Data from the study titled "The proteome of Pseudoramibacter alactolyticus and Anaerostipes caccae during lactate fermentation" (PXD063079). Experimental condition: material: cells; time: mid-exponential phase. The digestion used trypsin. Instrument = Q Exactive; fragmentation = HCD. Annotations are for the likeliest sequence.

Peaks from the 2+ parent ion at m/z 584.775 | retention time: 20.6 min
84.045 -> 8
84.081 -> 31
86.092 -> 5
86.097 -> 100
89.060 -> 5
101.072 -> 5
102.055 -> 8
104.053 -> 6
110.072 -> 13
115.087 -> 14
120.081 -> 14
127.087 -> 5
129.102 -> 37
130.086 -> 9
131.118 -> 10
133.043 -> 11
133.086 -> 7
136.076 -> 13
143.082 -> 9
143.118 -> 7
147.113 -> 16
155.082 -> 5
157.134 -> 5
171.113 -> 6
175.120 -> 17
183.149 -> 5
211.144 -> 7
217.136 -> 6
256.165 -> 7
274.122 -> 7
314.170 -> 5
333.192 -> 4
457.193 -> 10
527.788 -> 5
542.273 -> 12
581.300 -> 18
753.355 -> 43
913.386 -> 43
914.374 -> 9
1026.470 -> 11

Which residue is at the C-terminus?
Arginine (R).

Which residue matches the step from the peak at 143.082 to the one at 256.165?
The interval measures 113.083 and matches leucine or isoleucine (L/I), residue mass 113.084.

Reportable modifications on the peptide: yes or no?
Affirmative: carbamidomethylation on C4.

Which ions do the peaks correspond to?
{"y1": 175.12, "y3": 333.19, "y5": 581.30, "y7": 753.36, "y8": 913.39, "y8^2+": 457.19, "y9": 1026.47, "b2": 143.08, "b3": 256.17, "a2": 115.09, "int(LC(cam))": 274.12, "L/I immonium": 86.10, "F immonium": 120.08, "C(cam) immonium": 133.04}

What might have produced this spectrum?
AALC(cam)GDTFSAR
Confidence in the match: 99%

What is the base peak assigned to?
The identity of the m/z 86.097 peak is L/I immonium: the immonium ion of leucine or isoleucine.

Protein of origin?
Ribose-5-phosphate isomerase B (rpiB, B0MFN5, Anaerostipes caccae), residues 213 to 223.

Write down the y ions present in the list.
y1, y3, y5, y7, y8 and y9.